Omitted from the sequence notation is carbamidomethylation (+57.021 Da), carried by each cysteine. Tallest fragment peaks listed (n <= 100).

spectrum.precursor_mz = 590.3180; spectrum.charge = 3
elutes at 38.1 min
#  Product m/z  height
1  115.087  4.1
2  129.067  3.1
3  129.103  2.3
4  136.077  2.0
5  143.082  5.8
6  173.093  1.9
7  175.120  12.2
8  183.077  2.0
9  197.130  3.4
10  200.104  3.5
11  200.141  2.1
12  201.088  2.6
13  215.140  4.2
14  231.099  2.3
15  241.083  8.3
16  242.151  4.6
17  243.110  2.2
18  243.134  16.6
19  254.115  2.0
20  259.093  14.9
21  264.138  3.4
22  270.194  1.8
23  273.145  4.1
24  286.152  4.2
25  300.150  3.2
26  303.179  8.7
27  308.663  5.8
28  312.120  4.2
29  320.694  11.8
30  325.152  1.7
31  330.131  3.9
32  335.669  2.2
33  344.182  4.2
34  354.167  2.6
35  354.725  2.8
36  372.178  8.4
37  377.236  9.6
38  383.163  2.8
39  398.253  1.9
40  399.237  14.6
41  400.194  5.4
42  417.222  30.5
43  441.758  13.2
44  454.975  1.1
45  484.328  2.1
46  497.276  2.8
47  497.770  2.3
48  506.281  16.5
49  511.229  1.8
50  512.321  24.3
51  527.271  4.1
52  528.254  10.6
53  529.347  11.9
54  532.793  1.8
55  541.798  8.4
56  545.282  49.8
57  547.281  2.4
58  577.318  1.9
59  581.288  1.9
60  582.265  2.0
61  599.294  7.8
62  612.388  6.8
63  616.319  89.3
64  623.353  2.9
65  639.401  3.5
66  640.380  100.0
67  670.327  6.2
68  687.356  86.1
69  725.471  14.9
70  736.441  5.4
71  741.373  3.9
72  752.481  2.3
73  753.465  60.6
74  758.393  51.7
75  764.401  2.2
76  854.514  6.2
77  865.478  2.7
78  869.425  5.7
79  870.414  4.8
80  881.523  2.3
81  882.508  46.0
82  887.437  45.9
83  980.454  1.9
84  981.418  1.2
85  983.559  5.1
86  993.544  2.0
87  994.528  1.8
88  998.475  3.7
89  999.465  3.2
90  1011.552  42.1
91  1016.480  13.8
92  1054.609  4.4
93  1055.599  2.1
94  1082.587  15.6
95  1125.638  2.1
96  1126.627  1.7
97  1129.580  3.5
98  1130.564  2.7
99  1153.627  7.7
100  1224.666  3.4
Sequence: RLQ(deam)LQLEEAAAQNQR
Match confidence: very high, 99%
Modifications: deamidation on Q3
Formula: C73H125N25O26
Theoretical neutral mass: 1767.9228 Da
Precursor mass error: +5.3 ppm
Explained intensity: 93%
Cleavages seen: 13 of 14
Protein match: RUN domain-containing protein 3A (RUNDC3A, Q59EK9)
Location: 288-302
Taxon: Homo sapiens
Measured neutral mass: 1767.932 Da
Residues whose order the peaks leave open: R1-L2
Matched peaks:
b5+	640.380
y5+	616.319
y6+	687.356
b6+	753.465
y7+	758.393
y4+	545.282
b7+	882.508
y8+	887.437
b8+	1011.552
y3+	417.222
b4+	512.321
int(LQ(deam))	243.134
b8++	506.281
b9+	1082.587
a6+	725.471
int(EE)	259.093
b3+	399.237
y9+	1016.480
b7++	441.758
y1+	175.120
b5++	320.694
y4-NH3+	528.254
b6++	377.236
y2+	303.179
b9++	541.798
int(LEE)	372.178
int(EE-H2O)	241.083
y5-NH3+	599.294
b10+	1153.627
a5+	612.388
a7+	854.514
y6-NH3+	670.327
int(AA)	143.082
y5++	308.663
y8-H2O+	869.425
b6-NH3+	736.441
y3-NH3+	400.194
a8+	983.559
y8-NH3+	870.414
int(LQ)	242.151
int(LQ(deam)-CO)	215.140
y6++	344.182
int(EEA-H2O)	312.120
y2-NH3+	286.152
y4-H2O+	527.271
y4++	273.145
int(AA-CO)	115.087
y7-NH3+	741.373
int(EEA)	330.131
y9-H2O+	998.475
int(AQ)	200.104
b11+	1224.666
y5-NH3++	300.150
b5-NH3+	623.353
b8-H2O++	497.276
b7-NH3+	865.478
int(EA)	201.088
int(LEE-H2O)	354.167
b8-NH3++	497.770
int(EE-CO)	231.099
int(QN)	243.110
y6-NH3++	335.669
a10+	1125.638
a4+	484.328
int(EA-H2O)	183.077
b8-H2O+	993.544
b10++	577.318
int(EA-CO)	173.093
b8-NH3+	994.528
b9-H2O++	532.793
b2+	270.194

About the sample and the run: The sample analysed here came from Homo sapiens. Enzyme: trypsin. The spectra were recorded with HCD fragmentation.